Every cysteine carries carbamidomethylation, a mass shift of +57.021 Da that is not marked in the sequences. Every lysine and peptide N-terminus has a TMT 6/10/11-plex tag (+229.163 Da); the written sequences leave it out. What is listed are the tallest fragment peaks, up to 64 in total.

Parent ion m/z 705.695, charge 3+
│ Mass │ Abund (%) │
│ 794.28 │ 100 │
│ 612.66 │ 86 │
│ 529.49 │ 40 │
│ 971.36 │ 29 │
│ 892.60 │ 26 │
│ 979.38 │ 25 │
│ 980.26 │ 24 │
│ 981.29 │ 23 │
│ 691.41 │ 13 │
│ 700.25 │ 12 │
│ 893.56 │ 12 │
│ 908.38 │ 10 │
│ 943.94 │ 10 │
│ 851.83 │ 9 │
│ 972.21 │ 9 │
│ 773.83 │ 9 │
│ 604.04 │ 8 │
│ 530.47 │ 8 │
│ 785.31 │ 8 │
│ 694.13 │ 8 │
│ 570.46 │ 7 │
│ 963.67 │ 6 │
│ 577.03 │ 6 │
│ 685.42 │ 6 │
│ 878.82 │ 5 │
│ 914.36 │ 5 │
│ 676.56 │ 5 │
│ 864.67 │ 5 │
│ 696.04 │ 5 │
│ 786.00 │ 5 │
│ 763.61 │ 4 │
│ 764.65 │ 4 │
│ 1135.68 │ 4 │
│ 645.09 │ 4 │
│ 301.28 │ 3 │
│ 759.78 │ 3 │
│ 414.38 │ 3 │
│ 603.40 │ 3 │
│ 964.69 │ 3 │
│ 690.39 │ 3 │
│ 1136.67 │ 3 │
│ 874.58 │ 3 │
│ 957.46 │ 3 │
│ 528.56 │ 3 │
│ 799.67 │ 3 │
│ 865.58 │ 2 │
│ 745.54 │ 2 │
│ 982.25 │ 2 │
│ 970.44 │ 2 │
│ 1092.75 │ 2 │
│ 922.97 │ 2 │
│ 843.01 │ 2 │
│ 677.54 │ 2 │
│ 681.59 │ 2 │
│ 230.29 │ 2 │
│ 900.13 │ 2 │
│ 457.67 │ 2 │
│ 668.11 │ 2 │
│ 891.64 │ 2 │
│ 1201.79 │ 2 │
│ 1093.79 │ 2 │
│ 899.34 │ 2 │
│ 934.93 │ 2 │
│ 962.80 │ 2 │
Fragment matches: -
Suggested sequence: unknown

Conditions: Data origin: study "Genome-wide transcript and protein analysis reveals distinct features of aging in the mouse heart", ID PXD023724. Sample: Mus musculus. The sample: strain: Diversity Outbred; material: heart; mixed in run: 10 mice of ages 6, 12 and 18 months, both sexes. Protein digestion was performed with trypsin. Acquisition: CID on Orbitrap Fusion. Fragment tolerance: 0.5 m/z.